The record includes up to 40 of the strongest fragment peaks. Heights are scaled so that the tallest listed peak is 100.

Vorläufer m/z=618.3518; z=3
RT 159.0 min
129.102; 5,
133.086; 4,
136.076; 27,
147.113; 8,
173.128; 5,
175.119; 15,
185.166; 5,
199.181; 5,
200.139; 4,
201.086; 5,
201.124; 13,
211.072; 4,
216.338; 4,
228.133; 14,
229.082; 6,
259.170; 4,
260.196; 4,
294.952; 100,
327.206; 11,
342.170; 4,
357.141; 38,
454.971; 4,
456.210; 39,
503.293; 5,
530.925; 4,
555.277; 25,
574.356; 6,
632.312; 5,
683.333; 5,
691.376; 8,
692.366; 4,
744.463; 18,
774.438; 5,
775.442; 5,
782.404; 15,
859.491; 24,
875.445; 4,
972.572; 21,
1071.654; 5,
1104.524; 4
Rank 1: (+42.01)-DAQVVQVVLDGLSNILK (fairly high, 90%)
Mods: acetylation on the N-terminus | Elemental formula: C82H141N21O27 | Calculated monoisotopic mass: 1852.0306 Da | Precursor mass error: +1.6 ppm | Share of listed intensity explained: 55% | Cleavages seen: 12 of 16 | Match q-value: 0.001 | Species: Homo sapiens | Order not fixed by the main ion series: D1-A2, G11-L12, S13-I15
Peak assignments:
y1	147.113
y2	260.196
y5	574.356
y7	744.463
y8	859.491
y9	972.572
b2	229.082
b3	357.141
b4	456.210
b5	555.277
b6	683.333
b7	782.404
y1-H2O	129.102
b2-H2O	211.072
a2	201.086
int(LS-CO)	173.128
int(QV-CO)	200.139
int(LS)	201.124
int(QV)	228.133
int(QVV)	327.206

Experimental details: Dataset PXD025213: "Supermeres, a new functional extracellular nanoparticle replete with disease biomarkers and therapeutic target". Source organism: Homo sapiens. The digestion used trypsin. Data were collected with HCD fragmentation on Q Exactive Plus.